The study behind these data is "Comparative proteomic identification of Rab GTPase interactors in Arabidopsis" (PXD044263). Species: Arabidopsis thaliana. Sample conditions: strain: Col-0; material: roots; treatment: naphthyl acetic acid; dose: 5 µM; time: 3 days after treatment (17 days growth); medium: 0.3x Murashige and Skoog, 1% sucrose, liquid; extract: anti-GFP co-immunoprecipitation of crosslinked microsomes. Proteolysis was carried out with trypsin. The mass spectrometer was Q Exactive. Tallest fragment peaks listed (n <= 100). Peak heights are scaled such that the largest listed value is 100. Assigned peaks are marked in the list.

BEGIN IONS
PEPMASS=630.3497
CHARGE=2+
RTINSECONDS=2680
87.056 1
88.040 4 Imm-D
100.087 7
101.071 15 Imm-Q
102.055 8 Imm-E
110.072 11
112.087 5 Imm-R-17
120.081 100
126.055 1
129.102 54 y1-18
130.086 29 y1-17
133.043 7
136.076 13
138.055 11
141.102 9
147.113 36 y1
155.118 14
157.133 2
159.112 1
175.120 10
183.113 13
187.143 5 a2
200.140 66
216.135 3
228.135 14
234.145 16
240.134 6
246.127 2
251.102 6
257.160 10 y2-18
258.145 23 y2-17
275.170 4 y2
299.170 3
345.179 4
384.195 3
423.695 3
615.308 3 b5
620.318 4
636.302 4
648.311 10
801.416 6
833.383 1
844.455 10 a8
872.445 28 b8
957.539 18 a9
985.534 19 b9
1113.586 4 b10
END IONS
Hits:
1. TLRDEVSALQK: very high
Modifications: none; Calculated monoisotopic mass: 1258.6881 Da; Mass error: -2.6 ppm; Intensity explained: 44%; Cleavages seen: 4 of 10; Order taken from the database: T1-E5, V6-A8